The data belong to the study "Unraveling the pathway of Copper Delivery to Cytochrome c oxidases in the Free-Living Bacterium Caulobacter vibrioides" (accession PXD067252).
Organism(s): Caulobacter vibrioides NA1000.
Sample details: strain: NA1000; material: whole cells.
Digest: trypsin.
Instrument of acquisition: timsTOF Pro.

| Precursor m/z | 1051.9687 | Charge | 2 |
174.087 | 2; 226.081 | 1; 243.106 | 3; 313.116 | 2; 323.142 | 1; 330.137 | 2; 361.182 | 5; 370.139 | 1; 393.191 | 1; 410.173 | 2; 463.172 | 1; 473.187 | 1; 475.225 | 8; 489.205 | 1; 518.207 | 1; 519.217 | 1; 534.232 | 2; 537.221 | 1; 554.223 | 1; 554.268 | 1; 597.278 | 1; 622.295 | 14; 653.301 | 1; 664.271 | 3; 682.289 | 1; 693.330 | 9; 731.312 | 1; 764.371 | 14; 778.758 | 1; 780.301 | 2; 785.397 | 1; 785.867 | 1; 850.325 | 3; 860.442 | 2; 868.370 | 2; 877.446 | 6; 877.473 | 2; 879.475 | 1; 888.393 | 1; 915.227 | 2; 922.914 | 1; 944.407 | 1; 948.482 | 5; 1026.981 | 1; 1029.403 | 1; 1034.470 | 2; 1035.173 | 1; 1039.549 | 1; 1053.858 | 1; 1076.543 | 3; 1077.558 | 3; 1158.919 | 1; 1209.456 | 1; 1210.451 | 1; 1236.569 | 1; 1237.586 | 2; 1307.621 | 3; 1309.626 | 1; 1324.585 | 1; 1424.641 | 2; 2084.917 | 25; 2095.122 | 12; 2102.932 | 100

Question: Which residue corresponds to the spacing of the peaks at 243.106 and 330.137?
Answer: Here the gap is 87.031, a match for serine (S) with its residue mass of 87.032.

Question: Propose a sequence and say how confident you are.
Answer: QNSGFFDAC(+57.02)QALAAFNGER (prob. 99%)

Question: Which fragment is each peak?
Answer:
ion	m/z
b2-NH3	226.081
b2	243.106
b3-NH3	313.116
b3	330.137
y3	361.182
b4-NH3	370.139
FFD internal	410.173
y4	475.225
b5	534.232
y5	622.295
b6-NH3	664.271
y6	693.330
y7	764.371
b8-NH3	850.325
y8-NH3	860.442
y8	877.446
y9	948.482
y10	1076.543
b11-NH3	1209.456
b11-NH3 iso1	1210.451
y11	1236.569
y12	1307.621
parent	2102.932